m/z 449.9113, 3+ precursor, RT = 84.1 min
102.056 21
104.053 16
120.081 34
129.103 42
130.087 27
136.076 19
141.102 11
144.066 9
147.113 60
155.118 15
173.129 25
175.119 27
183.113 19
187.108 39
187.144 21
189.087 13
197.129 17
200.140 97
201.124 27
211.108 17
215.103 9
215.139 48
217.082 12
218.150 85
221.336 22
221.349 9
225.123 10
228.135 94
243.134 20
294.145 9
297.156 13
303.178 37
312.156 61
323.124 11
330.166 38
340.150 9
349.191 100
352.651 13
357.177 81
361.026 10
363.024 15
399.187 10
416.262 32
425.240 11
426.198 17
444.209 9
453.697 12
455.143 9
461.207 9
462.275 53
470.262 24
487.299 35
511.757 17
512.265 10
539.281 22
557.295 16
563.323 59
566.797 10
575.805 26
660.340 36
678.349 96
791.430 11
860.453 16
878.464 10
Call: NLEISIDTLMAK
Assignment confidence: almost certain, 99%
Lower-ranked matches: none close
Modified residues: none
Chemical formula: C58H102N14O20S
Error: +0.4 ppm
Cleavages seen: 10 of 11
Protein's organism: Homo sapiens
Measured neutral mass: 1346.712 Da
Residues the ladder does not order: N1-L2
Peak labels:
102.056	E immonium
104.053	M immonium
129.103	y_1-H2O
130.087	y_1-NH3
147.113	y_1
187.144	internal TL-CO
189.087	internal DT-CO
197.129	internal TL-H2O
200.140	a_2
201.124	y_2-NH3
211.108	b_2-NH3
215.139	internal TL
217.082	internal DT
218.150	y_2
225.123	internal LE-H2O
228.135	b_2
243.134	internal LE
312.156	internal EIS-H2O
330.166	internal EIS
340.150	b_3-NH3
349.191	y_3
357.177	b_3
461.207	internal DTLM
462.275	y_4
470.262	b_4
539.281	b_5-H2O
557.295	b_5
563.323	y_5
660.340	y_6-H2O
678.349	y_6
791.430	y_7
860.453	y_8-H2O
878.464	y_8

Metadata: The biological material was derived from Homo sapiens. Sample conditions: material: kidney tissue; method: LC-MS/MS, Q Exactive HF. The enzyme used for digestion was trypsin. How were the ions fragmented? By HCD.